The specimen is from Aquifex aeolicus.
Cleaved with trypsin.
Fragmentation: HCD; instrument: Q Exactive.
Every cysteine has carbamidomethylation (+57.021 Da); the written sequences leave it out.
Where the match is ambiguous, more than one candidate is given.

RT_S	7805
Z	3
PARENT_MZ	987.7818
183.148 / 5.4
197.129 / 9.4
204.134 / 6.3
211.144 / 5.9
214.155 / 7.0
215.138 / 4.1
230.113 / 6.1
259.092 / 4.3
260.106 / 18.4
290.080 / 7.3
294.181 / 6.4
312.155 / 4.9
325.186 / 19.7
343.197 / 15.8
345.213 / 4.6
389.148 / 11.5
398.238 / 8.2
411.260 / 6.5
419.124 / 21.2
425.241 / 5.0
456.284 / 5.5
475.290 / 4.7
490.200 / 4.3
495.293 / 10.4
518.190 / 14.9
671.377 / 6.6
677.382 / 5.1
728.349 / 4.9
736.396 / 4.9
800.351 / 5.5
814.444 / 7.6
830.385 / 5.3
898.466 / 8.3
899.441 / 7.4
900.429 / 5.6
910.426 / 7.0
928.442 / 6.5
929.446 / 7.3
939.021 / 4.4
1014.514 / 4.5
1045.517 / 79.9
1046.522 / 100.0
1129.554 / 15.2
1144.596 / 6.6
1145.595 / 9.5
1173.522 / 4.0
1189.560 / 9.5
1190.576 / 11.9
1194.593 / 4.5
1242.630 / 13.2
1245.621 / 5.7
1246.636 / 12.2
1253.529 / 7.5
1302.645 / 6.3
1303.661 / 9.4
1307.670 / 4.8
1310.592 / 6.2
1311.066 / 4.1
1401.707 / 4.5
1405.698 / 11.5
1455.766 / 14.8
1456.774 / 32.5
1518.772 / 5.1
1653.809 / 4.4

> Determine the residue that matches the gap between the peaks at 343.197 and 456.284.
Observed difference: 113.087. Matching residue: leucine or isoleucine (L/I). Residue mass: 113.084.

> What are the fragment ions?
204.13 is y2 +GK, 475.29 is y5 +GTI, 677.38 is y7 +TT, 814.44 is y8 +H, 1014.51 is y10 +EA, 1129.55 is y11 +D, 1242.63 is y12 +I, 1405.70 is y13 +Y, 1518.77 is y14 +L, 1173.52 is y20(2+), 1253.53 is y21(2+) +C, 215.14 is b2 +LT, 343.20 is b3 +Q, 456.28 is b4 +I, 197.13 is b2-18, 325.19 is b3-18, 419.12 is int. CEE

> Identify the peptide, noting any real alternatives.
LTQICEEYDCMLYIDEAHTTGTIGK
Chance of being right: 99%
Also possible: none in contention

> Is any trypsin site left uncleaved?
The peptide contains none.

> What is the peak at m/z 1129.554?
m/z 1129.554, ion y11, the last 11 residues (DEAHTTGTIGK), charge 1+.

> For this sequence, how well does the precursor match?
The theoretical value, m/z 987.7820, yields a relative error of -0.2 ppm.